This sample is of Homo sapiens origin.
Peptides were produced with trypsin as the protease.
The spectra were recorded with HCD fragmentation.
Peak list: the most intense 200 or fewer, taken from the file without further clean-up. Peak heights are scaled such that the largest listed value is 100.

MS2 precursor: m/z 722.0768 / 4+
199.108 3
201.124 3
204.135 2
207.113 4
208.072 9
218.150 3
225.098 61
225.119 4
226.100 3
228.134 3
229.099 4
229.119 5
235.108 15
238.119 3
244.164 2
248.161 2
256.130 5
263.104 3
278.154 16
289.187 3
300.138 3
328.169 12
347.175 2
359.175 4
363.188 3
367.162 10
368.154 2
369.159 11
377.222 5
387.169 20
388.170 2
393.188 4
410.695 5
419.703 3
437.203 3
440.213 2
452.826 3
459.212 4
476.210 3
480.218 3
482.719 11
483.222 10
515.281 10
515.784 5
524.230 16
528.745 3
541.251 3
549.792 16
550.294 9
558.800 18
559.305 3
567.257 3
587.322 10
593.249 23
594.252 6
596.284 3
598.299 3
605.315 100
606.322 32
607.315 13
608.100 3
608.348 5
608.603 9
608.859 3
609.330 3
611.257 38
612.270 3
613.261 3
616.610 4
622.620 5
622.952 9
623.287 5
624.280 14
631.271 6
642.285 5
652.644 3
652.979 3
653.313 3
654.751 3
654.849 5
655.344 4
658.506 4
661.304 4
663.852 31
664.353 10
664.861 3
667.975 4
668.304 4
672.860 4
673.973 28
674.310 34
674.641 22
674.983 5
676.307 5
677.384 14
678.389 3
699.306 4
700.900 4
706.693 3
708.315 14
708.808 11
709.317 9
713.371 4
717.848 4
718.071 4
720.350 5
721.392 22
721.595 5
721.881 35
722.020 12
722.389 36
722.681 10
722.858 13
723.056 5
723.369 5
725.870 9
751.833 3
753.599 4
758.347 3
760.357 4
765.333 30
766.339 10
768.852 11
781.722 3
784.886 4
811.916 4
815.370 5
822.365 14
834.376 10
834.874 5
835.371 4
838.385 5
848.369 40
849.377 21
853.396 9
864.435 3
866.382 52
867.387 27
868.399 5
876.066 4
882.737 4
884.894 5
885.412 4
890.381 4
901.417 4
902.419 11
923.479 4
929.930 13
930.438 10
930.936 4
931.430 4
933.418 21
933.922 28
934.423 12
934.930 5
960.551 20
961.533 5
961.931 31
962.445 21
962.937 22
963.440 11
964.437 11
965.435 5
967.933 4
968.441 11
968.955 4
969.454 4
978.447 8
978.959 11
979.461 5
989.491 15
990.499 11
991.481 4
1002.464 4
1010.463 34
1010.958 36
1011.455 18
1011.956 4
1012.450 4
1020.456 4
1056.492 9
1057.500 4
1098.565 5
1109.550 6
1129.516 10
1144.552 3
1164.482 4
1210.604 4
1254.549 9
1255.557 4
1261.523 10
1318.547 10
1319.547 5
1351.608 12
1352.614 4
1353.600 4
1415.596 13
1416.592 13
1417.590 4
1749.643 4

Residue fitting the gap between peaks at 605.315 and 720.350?
The gap equals 115.035 and corresponds to aspartate (D), which has a residue mass of 115.027.

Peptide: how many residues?
Residue count: 28.

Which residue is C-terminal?
Lysine, K.

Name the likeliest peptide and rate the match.
SHPAMSPGTPGPTMGRSQGSPM(ox)DPMVMK
P(correct): 98%

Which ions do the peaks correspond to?
199.108 -> internal TP, 225.098 -> b2, 226.100 -> b2 M+1, 229.099 -> internal PM, 238.119 -> internal PGT-H2O, 256.130 -> internal PGT, 278.154 -> y2, 300.138 -> internal PAM, 328.169 -> internal PMV, 377.222 -> y3, 387.169 -> internal PAMS, 388.170 -> internal PAMS M+1, 393.188 -> b4, 459.212 -> internal PMVM, 482.719 -> y8++, 483.222 -> y8++ M+1, 524.230 -> b5, 593.249 -> b6-H2O, 594.252 -> b6-H2O M+1, 605.315 -> y5, 606.322 -> y5 M+1, 611.257 -> b6, 622.620 -> y17+++, 622.952 -> y17+++ M+1, 623.287 -> y17+++ M+2, 673.973 -> y19+++, 674.310 -> y19+++ M+1, 674.641 -> y19+++ M+2, 708.315 -> b7, 709.317 -> b7 M+1, 720.350 -> y6, 765.333 -> b8, 766.339 -> b8 M+1, 768.852 -> y14++, 834.376 -> y15++, 834.874 -> y15++ M+1, 835.371 -> y15++ M+2, 838.385 -> a9, 848.369 -> b9-H2O, 849.377 -> b9-H2O M+1, 866.382 -> b9, 867.387 -> b9 M+1, 884.894 -> y16++, 929.930 -> y18-CH4SO++, 930.438 -> y18-CH4SO++ M+1, 930.936 -> y18-CH4SO++ M+2, 933.418 -> y17++, 933.922 -> y17++ M+1, 934.423 -> y17++ M+2, 934.930 -> y17++ M+3, 961.931 -> y18++, 1010.463 -> y19++, 1010.958 -> y19++ M+1, 1011.455 -> y19++ M+2, 1011.956 -> y19++ M+3, 1020.456 -> b11, 1129.516 -> y22-NH3++

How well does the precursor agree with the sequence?
The m/z should be 722.0772 in theory, so the error is -0.6 ppm.

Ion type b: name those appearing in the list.
b2, b4, b5, b6, b7, b8, b9 and b11.

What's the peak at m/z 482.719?
m/z 482.719 is identified as y8++, representing the last 8 residues (PMDPMVMK), charge 2+.

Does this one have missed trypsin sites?
1 left uncut: after R16.